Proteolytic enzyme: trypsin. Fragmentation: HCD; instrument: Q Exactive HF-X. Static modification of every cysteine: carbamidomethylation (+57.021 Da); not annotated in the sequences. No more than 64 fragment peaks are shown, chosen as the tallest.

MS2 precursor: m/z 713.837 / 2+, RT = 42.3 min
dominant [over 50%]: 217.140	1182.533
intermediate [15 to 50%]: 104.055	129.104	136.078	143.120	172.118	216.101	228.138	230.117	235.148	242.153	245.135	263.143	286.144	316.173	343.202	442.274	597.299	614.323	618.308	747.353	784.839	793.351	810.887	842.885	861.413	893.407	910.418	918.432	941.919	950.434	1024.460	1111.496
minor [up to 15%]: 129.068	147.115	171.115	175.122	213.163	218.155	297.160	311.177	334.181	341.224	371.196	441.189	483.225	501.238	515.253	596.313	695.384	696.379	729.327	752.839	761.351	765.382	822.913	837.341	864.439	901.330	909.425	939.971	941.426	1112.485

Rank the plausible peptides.
MLASNYEWQER, 0.99

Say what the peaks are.
104.055 -> imm. M, 136.078 -> imm. Y, 175.122 -> y1, 217.140 -> a2, 245.135 -> b2, 316.173 -> b3, 618.308 -> y4, 747.353 -> y5, 910.418 -> y6, 1024.460 -> y7, 1111.496 -> y8, 1182.533 -> y9

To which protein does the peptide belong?
Single-stranded-DNA-specific exonuclease RecJ (recJ, A0A2X0S1H5, Brochothrix thermosphacta), residues 1 to 11.